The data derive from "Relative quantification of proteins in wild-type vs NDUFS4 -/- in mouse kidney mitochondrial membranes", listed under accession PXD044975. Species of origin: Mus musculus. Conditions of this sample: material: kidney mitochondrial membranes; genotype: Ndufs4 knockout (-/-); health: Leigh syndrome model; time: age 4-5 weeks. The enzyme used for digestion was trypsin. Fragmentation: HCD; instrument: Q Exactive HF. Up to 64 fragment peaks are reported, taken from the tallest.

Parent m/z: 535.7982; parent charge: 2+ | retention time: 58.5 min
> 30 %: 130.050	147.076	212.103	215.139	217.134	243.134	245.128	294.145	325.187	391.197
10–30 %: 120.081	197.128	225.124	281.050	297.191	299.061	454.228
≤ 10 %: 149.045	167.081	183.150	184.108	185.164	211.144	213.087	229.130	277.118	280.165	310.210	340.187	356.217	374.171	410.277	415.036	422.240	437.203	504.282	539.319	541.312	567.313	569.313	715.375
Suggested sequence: ELIPNIPFQ
P(correct): 0.98
PTMs: none; Elemental formula: C51H79N11O14; Monoisotopic mass: 1069.5808 Da; Precursor error: +1.0 ppm; Backbone bonds with an ion: 6 of 8; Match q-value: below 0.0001; Termini: one end was not made by the enzyme; Residues whose order the peaks leave open: E1-L2, P4-N5
Marked peaks: immonium F 120.08, y1-NH3 130.05, y1 147.08, IP-CO internal 183.15, PN-CO internal 184.11, IP internal 211.14, PN internal 212.10, a2 215.14, PF-CO internal 217.13, b2-H2O 225.12, b2 243.13, PF internal 245.13, y2-NH3 277.12, y2 294.15, IPN internal 325.19, b3 356.22, y3-NH3 374.17, y3 391.20, PNIP internal 422.24, y4 504.28, a5 539.32, b5 567.31, y6 715.38